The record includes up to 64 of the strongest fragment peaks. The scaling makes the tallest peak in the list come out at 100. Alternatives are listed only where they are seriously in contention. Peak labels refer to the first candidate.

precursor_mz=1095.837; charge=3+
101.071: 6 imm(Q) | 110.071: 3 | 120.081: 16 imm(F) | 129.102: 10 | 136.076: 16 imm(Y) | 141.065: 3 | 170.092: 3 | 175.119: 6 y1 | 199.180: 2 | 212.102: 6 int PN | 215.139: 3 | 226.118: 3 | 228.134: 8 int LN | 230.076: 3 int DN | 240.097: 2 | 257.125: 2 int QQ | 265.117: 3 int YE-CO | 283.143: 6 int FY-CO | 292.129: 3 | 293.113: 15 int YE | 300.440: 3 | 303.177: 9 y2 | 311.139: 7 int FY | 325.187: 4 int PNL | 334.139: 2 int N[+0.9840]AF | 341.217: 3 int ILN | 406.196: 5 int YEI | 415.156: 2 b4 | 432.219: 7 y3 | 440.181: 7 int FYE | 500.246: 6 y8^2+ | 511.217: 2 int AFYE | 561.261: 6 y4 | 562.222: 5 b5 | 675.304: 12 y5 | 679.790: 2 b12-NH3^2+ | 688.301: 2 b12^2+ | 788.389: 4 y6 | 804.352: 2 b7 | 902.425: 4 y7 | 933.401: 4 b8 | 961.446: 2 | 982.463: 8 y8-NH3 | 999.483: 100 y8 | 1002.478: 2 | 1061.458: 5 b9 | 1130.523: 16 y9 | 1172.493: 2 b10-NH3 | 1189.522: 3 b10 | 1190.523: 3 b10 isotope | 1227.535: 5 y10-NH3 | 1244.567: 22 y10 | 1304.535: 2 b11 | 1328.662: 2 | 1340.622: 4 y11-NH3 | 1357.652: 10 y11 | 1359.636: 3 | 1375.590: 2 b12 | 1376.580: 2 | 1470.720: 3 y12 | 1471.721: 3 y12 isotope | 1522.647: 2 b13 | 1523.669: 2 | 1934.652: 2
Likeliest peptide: ADNNFNKEQQN[+0.9840]AFYEILNMPNLNEEQR at M+1
Match confidence: 0.85
Alternatives: ADNNFNKEQQ[+0.9840]NAFYEILNMPNLNEEQR at M+1 [0.05]
Mods: deamidation on N11 | From protein: Immunoglobulin G-binding protein A (spa, P38507) | Observed mass: 3284.489 Da (M+1 peak)

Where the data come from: Sample: Mus musculus. Sample details: strain: Fh1-/- clone 1 cell line; material: cells; genotype: Fh1 knockout; treatment: normal IgG pull-down; time: 48 hours culture; extract: RIME immunoprecipitation, on-bead tryptic digest. For digestion, trypsin was used. For these measurements the instrument was Q Exactive HF and fragmentation was done by HCD.